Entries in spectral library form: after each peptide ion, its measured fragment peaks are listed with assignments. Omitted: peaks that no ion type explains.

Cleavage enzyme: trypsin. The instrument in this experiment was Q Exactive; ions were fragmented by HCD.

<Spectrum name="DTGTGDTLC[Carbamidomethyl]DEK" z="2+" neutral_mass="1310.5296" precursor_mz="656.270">
<peaks>
  <ion Mz="102.055" I="0.06" annotation="Imm-E"/>
  <ion Mz="129.102" I="0.43" annotation="y1-H2O"/>
  <ion Mz="130.086" I="0.19" annotation="y1-NH3"/>
  <ion Mz="131.081" I="0.21" annotation="int(TG-CO)"/>
  <ion Mz="141.066" I="0.09" annotation="int(TG-H2O)"/>
  <ion Mz="147.112" I="0.34" annotation="y1"/>
  <ion Mz="159.076" I="0.25" annotation="int(TG)"/>
  <ion Mz="173.055" I="0.07" annotation="int(GD)"/>
  <ion Mz="187.144" I="0.05" annotation="int(TL-CO)"/>
  <ion Mz="189.086" I="1.00" annotation="a2"/>
  <ion Mz="197.127" I="0.05" annotation="int(TL-H2O)"/>
  <ion Mz="199.071" I="0.55" annotation="b2-H2O"/>
  <ion Mz="215.138" I="0.06" annotation="int(TL)"/>
  <ion Mz="217.081" I="0.49" annotation="b2"/>
  <ion Mz="256.091" I="0.50" annotation="b3-H2O"/>
  <ion Mz="258.145" I="0.39" annotation="y2-H2O"/>
  <ion Mz="260.124" I="0.05" annotation="int(TGT)"/>
  <ion Mz="274.100" I="0.19" annotation="b3"/>
  <ion Mz="276.064" I="0.09" annotation="int(C[Carbamidomethyl]D)"/>
  <ion Mz="276.155" I="0.38" annotation="y2"/>
  <ion Mz="331.124" I="0.06" annotation="int(GTGD)"/>
  <ion Mz="357.140" I="0.08" annotation="b4-H2O"/>
  <ion Mz="375.151" I="0.13" annotation="b4"/>
  <ion Mz="389.148" I="0.05" annotation="int(LC[Carbamidomethyl]D)"/>
  <ion Mz="391.183" I="0.25" annotation="y3"/>
  <ion Mz="405.106" I="0.10" annotation="int(C[Carbamidomethyl]DE)"/>
  <ion Mz="432.168" I="0.05" annotation="b5"/>
  <ion Mz="539.227" I="0.23" annotation="y10-H2O^2"/>
  <ion Mz="551.210" I="0.53" annotation="y4"/>
  <ion Mz="664.294" I="0.23" annotation="y5"/>
  <ion Mz="765.341" I="0.34" annotation="y6"/>
  <ion Mz="880.367" I="0.20" annotation="y7"/>
  <ion Mz="937.386" I="0.57" annotation="y8"/>
  <ion Mz="1038.428" I="0.09" annotation="y9"/>
  <ion Mz="1077.438" I="0.09" annotation="y10-H2O"/>
  <ion Mz="1095.457" I="0.24" annotation="y10"/>
</peaks>
</Spectrum>
Certainty: almost certain

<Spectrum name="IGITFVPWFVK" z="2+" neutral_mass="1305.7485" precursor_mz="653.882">
<peaks>
  <ion Mz="120.080" I="0.80" annotation="Imm-F"/>
  <ion Mz="129.101" I="0.18" annotation="y1-H2O"/>
  <ion Mz="130.085" I="0.20" annotation="y1-NH3"/>
  <ion Mz="143.116" I="0.21" annotation="a2"/>
  <ion Mz="147.112" I="0.29" annotation="y1"/>
  <ion Mz="159.090" I="0.07" annotation="Imm-W"/>
  <ion Mz="171.111" I="0.44" annotation="b2"/>
  <ion Mz="187.142" I="0.12" annotation="int(IT-CO)"/>
  <ion Mz="197.127" I="0.10" annotation="int(VP)"/>
  <ion Mz="215.138" I="0.15" annotation="int(IT)"/>
  <ion Mz="221.126" I="0.20" annotation="int(TF-CO)"/>
  <ion Mz="231.112" I="0.05" annotation="int(TF-H2O)"/>
  <ion Mz="246.179" I="0.11" annotation="y2"/>
  <ion Mz="249.122" I="0.16" annotation="int(TF)"/>
  <ion Mz="254.148" I="0.23" annotation="int(GIT-H2O)"/>
  <ion Mz="256.142" I="0.17" annotation="int(PW-CO)"/>
  <ion Mz="272.158" I="0.16" annotation="int(GIT)"/>
  <ion Mz="284.136" I="0.50" annotation="int(PW)"/>
  <ion Mz="284.192" I="0.05" annotation="b3"/>
  <ion Mz="344.195" I="0.06" annotation="int(FVP)"/>
  <ion Mz="367.231" I="0.11" annotation="b4-H2O"/>
  <ion Mz="393.246" I="0.28" annotation="y3"/>
  <ion Mz="431.204" I="0.47" annotation="int(PWF)"/>
  <ion Mz="530.273" I="0.20" annotation="int(FVPW)"/>
  <ion Mz="579.321" I="0.10" annotation="y4"/>
  <ion Mz="676.375" I="1.00" annotation="y5"/>
  <ion Mz="775.450" I="0.20" annotation="y6"/>
  <ion Mz="922.510" I="0.18" annotation="y7"/>
  <ion Mz="1023.553" I="0.15" annotation="y8"/>
</peaks>
</Spectrum>
Certainty: almost certain

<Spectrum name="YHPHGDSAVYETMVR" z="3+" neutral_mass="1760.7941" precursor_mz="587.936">
<peaks>
  <ion Mz="102.055" I="0.09" annotation="Imm-E"/>
  <ion Mz="110.071" I="0.20" annotation="Imm-H"/>
  <ion Mz="136.075" I="1.00" annotation="Imm-Y"/>
  <ion Mz="158.092" I="0.29" annotation="y1-NH3"/>
  <ion Mz="175.118" I="0.27" annotation="y1"/>
  <ion Mz="235.119" I="0.15" annotation="int(HP)"/>
  <ion Mz="257.161" I="0.07" annotation="y2-NH3"/>
  <ion Mz="265.118" I="0.18" annotation="int(YE-CO)"/>
  <ion Mz="273.133" I="0.05" annotation="a2"/>
  <ion Mz="274.187" I="0.05" annotation="y2"/>
  <ion Mz="293.111" I="0.12" annotation="int(YE)"/>
  <ion Mz="301.128" I="0.19" annotation="b2"/>
  <ion Mz="388.658" I="0.14" annotation="b7-H2O^2"/>
  <ion Mz="397.662" I="0.11" annotation="b7^2"/>
  <ion Mz="405.228" I="0.07" annotation="y3"/>
  <ion Mz="407.168" I="0.05" annotation="int(PHGD)"/>
  <ion Mz="424.175" I="0.09" annotation="b8-H2O^2"/>
  <ion Mz="433.181" I="0.09" annotation="b8^2"/>
  <ion Mz="506.275" I="0.32" annotation="y4"/>
  <ion Mz="565.232" I="0.09" annotation="int(PHGDSA)"/>
  <ion Mz="617.300" I="0.06" annotation="y5-H2O"/>
  <ion Mz="635.315" I="0.32" annotation="y5"/>
  <ion Mz="798.378" I="0.44" annotation="y6"/>
  <ion Mz="847.343" I="0.10" annotation="b8-H2O"/>
  <ion Mz="865.354" I="0.18" annotation="b8"/>
  <ion Mz="897.444" I="0.07" annotation="y7"/>
  <ion Mz="964.429" I="0.09" annotation="b9"/>
</peaks>
</Spectrum>
Certainty: almost certain

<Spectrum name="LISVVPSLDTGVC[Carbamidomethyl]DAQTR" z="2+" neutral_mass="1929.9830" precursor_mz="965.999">
<peaks>
  <ion Mz="157.097" I="0.07" annotation="int(GV)"/>
  <ion Mz="159.113" I="0.19" annotation="int(SV-CO)"/>
  <ion Mz="167.081" I="0.06" annotation="int(PS-H2O)"/>
  <ion Mz="175.119" I="0.11" annotation="y1"/>
  <ion Mz="183.113" I="0.04" annotation="int(IS-H2O)"/>
  <ion Mz="185.092" I="0.11" annotation="int(PS)"/>
  <ion Mz="187.107" I="0.34" annotation="int(SV)"/>
  <ion Mz="199.180" I="0.52" annotation="a2"/>
  <ion Mz="201.122" I="0.09" annotation="int(IS)"/>
  <ion Mz="227.175" I="0.64" annotation="b2"/>
  <ion Mz="268.166" I="0.12" annotation="int(SVV-H2O)"/>
  <ion Mz="276.166" I="0.06" annotation="y2"/>
  <ion Mz="282.180" I="0.22" annotation="int(ISV-H2O)"/>
  <ion Mz="286.176" I="0.49" annotation="int(SVV)"/>
  <ion Mz="296.196" I="0.96" annotation="b3-H2O"/>
  <ion Mz="300.193" I="0.18" annotation="int(ISV)"/>
  <ion Mz="314.206" I="0.41" annotation="b3"/>
  <ion Mz="385.280" I="0.16" annotation="a4"/>
  <ion Mz="395.264" I="1.00" annotation="b4-H2O"/>
  <ion Mz="399.259" I="0.43" annotation="int(ISVV)"/>
  <ion Mz="404.226" I="0.05" annotation="y3"/>
  <ion Mz="413.205" I="0.12" annotation="int(PSLD)"/>
  <ion Mz="413.275" I="0.31" annotation="b4"/>
  <ion Mz="475.261" I="0.26" annotation="y4"/>
  <ion Mz="484.348" I="0.11" annotation="a5"/>
  <ion Mz="494.334" I="0.09" annotation="b5-H2O"/>
  <ion Mz="512.343" I="0.07" annotation="b5"/>
  <ion Mz="590.286" I="0.06" annotation="y5"/>
  <ion Mz="701.319" I="0.06" annotation="y13-H2O^2"/>
  <ion Mz="710.328" I="0.35" annotation="y13^2"/>
  <ion Mz="750.314" I="0.13" annotation="y6"/>
  <ion Mz="759.865" I="0.10" annotation="y14^2"/>
  <ion Mz="849.388" I="0.05" annotation="y7"/>
  <ion Mz="906.407" I="0.16" annotation="y8"/>
  <ion Mz="1007.455" I="0.29" annotation="y9"/>
  <ion Mz="1122.482" I="0.17" annotation="y10"/>
  <ion Mz="1401.629" I="0.03" annotation="y13-H2O"/>
  <ion Mz="1419.650" I="0.86" annotation="y13"/>
</peaks>
</Spectrum>
Certainty: almost certain

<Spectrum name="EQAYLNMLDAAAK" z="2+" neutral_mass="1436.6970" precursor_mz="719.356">
<peaks>
  <ion Mz="101.071" I="0.23" annotation="Imm-Q"/>
  <ion Mz="102.055" I="0.17" annotation="a1"/>
  <ion Mz="129.102" I="0.32" annotation="y1-H2O"/>
  <ion Mz="130.086" I="0.18" annotation="y1-NH3"/>
  <ion Mz="136.075" I="0.83" annotation="Imm-Y"/>
  <ion Mz="147.112" I="0.28" annotation="y1"/>
  <ion Mz="201.123" I="0.10" annotation="y2-NH3"/>
  <ion Mz="207.112" I="0.14" annotation="int(AY-CO)"/>
  <ion Mz="218.149" I="0.14" annotation="y2"/>
  <ion Mz="228.133" I="0.12" annotation="int(LN)"/>
  <ion Mz="230.113" I="0.07" annotation="a2"/>
  <ion Mz="235.108" I="0.10" annotation="int(AY)"/>
  <ion Mz="240.097" I="0.98" annotation="b2-H2O"/>
  <ion Mz="241.081" I="0.09" annotation="b2-NH3"/>
  <ion Mz="258.108" I="0.33" annotation="b2"/>
  <ion Mz="289.187" I="0.13" annotation="y3"/>
  <ion Mz="311.134" I="1.00" annotation="b3-H2O"/>
  <ion Mz="329.144" I="0.18" annotation="b3"/>
  <ion Mz="359.171" I="0.10" annotation="int(LNM)"/>
  <ion Mz="360.223" I="0.22" annotation="y4"/>
  <ion Mz="474.195" I="0.17" annotation="b4-H2O"/>
  <ion Mz="475.252" I="0.13" annotation="y5"/>
  <ion Mz="588.336" I="0.14" annotation="y6"/>
  <ion Mz="833.417" I="0.32" annotation="y8"/>
  <ion Mz="946.501" I="0.29" annotation="y9"/>
  <ion Mz="1109.560" I="0.12" annotation="y10"/>
  <ion Mz="1180.600" I="0.12" annotation="y11"/>
</peaks>
</Spectrum>
Certainty: almost certain